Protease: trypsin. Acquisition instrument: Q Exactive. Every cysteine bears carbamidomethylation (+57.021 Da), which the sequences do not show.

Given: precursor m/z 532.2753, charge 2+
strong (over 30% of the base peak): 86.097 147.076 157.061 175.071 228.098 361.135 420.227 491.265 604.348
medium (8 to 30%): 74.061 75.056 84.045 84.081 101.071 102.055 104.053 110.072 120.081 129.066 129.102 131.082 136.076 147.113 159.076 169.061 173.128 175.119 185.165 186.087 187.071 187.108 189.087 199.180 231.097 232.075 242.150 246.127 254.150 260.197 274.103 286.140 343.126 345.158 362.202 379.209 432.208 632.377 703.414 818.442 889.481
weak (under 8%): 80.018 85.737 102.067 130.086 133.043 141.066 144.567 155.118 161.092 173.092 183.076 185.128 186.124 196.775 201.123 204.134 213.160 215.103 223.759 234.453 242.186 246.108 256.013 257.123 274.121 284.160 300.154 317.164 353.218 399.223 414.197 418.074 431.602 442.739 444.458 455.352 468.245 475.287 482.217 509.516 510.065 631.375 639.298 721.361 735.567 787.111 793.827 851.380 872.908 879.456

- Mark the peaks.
  imm(K-NH3) 84.081
imm(L/I) 86.097
y1-H2O 129.102
y1-NH3 130.086
int(SA-CO) 131.082
imm(C(cam)) 133.043
int(SA-H2O) 141.066
a2 147.076
y1 147.113
b2-H2O 157.061
int(SA) 159.076
b2 175.071
int(IA) 185.128
int(VI-CO) 185.165
int(AD) 187.071
int(DV-CO) 187.108
int(VI) 213.160
int(DV) 215.103
b3-H2O 228.098
int(AC) 232.075
y2-H2O 242.186
b3 246.108
int(CL-CO) 246.127
y2 260.197
int(SAD) 274.103
int(CL) 274.121
int(ADV) 286.140
b4-H2O 343.126
int(IAC) 345.158
b4 361.135
int(ADVI) 399.223
y3 420.227
y4 491.265
y5 604.348
y6 703.414
y7 818.442
y8 889.481

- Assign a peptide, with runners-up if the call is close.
  * SSADVIACLK [99%]